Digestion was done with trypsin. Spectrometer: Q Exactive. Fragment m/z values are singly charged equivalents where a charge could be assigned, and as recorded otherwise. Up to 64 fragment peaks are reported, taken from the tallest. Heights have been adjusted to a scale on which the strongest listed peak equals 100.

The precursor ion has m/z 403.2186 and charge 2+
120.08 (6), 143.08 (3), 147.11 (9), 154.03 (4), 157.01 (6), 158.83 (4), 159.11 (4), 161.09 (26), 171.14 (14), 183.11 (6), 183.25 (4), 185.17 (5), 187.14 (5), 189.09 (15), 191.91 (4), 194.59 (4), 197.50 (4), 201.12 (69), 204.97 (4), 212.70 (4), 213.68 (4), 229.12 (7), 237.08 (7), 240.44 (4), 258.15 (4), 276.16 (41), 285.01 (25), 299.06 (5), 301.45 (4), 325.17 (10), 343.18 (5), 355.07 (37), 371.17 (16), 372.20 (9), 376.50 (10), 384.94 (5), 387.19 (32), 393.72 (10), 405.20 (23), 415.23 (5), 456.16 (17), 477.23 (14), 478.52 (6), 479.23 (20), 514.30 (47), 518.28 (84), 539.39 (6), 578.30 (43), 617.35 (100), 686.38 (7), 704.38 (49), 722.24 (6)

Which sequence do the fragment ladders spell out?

Converting the precursor at m/z 403.2186 (2+) to neutral mass gives 804.423 Da.

Here is the y series, read from the C-terminus and starting from water plus a proton (19.018):
y1 147.11: +128.09 = K
y2 276.16: +129.05 = E
y3 405.20: +129.04 = E
y4 518.28: +113.08 = L/I
y5 617.35: +99.07 = V
y6 704.38: +87.03 = S
Final y -> MH+: 101.05 = T

The match is TSVLEEK (calculated mass 804.423 Da). The mass differences alone cannot distinguish L from I.

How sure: very high
Fragment assignments:
y1+: 147.11
a2+: 161.09
b2+: 189.09
y2-H2O+: 258.15
y2+: 276.16
y3-H2O+: 387.19
y3+: 405.20
y4+: 518.28
y5+: 617.35
y6-H2O+: 686.38
y6+: 704.38